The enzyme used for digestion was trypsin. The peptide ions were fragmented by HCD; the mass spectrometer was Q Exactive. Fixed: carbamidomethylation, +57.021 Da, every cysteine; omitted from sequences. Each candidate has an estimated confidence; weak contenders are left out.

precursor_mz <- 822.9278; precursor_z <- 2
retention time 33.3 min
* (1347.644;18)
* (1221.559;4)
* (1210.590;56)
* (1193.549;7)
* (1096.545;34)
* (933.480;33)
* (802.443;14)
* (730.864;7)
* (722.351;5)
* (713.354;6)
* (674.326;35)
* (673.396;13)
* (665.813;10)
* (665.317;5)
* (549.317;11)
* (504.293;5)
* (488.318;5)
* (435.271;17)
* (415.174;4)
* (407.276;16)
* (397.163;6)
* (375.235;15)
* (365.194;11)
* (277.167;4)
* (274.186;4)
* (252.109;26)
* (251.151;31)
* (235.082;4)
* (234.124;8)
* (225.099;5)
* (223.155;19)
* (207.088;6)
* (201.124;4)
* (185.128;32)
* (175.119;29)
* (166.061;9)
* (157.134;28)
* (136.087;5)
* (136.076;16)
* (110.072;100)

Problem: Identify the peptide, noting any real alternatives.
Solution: AILHNYMENAITVR
Estimated confidence: high

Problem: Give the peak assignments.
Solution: {"y1": 175.119, "y2": 274.186, "y3": 375.235, "y4": 488.318, "y6": 673.396, "y7": 802.443, "y8": 933.480, "y9": 1096.545, "y10": 1210.590, "y11": 1347.644, "y11(2+)": 674.326, "y12(2+)": 730.864, "b2": 185.128, "b4": 435.271, "b5": 549.317, "y10-NH3": 1193.549, "y11-H2O(2+)": 665.317, "y11-NH3(2+)": 665.813, "y12-NH3(2+)": 722.351, "a2": 157.134, "a4": 407.276, "TV internal": 201.124, "LH-CO internal": 223.155, "LH internal": 251.151, "HN internal": 252.109, "LHN internal": 365.194, "HNY internal": 415.174, "H immonium": 110.072, "Y immonium": 136.076}

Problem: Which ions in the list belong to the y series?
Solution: y1, y2, y3, y4, y6, y7, y8, y9, y10, y11 and y12.